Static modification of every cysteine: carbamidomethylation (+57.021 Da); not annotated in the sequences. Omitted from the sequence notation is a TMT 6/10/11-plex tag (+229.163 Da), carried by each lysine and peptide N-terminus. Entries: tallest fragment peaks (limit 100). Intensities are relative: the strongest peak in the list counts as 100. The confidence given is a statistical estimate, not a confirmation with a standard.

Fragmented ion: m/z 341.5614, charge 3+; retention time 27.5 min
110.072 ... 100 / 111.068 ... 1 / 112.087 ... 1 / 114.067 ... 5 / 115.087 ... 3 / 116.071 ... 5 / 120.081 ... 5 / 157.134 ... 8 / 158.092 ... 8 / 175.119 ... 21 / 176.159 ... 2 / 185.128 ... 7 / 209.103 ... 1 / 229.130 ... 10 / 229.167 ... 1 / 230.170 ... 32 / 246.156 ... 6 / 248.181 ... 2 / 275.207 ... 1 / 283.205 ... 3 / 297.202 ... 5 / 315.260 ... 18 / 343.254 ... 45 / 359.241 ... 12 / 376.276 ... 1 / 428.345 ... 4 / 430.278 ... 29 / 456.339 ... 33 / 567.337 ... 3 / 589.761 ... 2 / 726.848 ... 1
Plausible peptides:
1) LLHAIAR	0.55
2) ILHALAR	0.20
3) LLHALAR	0.20
Fragment matches (best match): 110.072 [Imm-H], 112.087 [Imm-R-NH3], 157.134 [AI-CO internal], 158.092 [y1-NH3], 175.119 [y1], 185.128 [AI internal], 209.103 [HA internal], 229.130 [y2-NH3], 230.170 [whole tag], 246.156 [y2], 297.202 [b3^2+], 315.260 [a1], 343.254 [b1], 359.241 [y3], 428.345 [a2], 430.278 [y4], 456.339 [b2], 567.337 [y5]

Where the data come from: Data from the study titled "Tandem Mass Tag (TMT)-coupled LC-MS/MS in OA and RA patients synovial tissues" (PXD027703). The sample is from Homo sapiens. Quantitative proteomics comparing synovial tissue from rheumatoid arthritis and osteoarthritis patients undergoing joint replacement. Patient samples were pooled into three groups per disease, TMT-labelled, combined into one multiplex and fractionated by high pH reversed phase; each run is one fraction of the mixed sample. Recorded for this sample: run type: fraction series; material: synovial tissue; mixed groups: rheumatoid arthritis pools and osteoarthritis pools; extract: high pH reversed-phase peptide fraction. Digestion enzyme: trypsin. Fragment spectra were generated by HCD and measured on Q Exactive.